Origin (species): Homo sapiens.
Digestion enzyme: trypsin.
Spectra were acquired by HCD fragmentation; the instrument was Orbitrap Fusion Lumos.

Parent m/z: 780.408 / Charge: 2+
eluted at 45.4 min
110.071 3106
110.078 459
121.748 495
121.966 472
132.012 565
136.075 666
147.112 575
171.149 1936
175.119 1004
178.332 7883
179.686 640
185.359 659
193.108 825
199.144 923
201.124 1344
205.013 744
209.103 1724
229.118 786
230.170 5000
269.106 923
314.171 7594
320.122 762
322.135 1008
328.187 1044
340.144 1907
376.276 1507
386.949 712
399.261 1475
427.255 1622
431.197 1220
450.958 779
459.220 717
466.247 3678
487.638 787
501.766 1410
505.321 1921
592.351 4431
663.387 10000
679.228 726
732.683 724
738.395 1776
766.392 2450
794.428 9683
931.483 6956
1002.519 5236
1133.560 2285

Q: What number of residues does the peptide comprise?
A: 12 residues in total.

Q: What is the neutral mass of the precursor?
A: By the relation M = (m/z − 1.00728) × 2, M is 1558.801 Da.

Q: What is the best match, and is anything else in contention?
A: VVDLMAHMASK(tmt)E
Estimated probability: 99%

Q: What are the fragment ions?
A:
  505.32 y2 +K(tmt)E
  592.35 y3 +S
  663.39 y4 +A
  794.43 y5 +M
  931.48 y6 +H
  466.25 y6 2+
  1002.52 y7 +A
  501.77 y7 2+
  1133.56 y8 +M
  199.14 b2 +VV
  314.17 b3 +D
  427.26 b4 +L
  766.39 b7 +MAH
  171.15 a2
  399.26 a4
  738.40 a7
  201.12 int(DL-CO)
  209.10 int(AH)
  229.12 int(DL)
  269.11 int(HM)
  328.19 int(VDL)
  340.14 int(MAH)
  431.20 int(DLMA)
  110.07 immonium H
  230.17 tag ion

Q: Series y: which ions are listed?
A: y2, y3, y4, y5, y6, y7 and y8.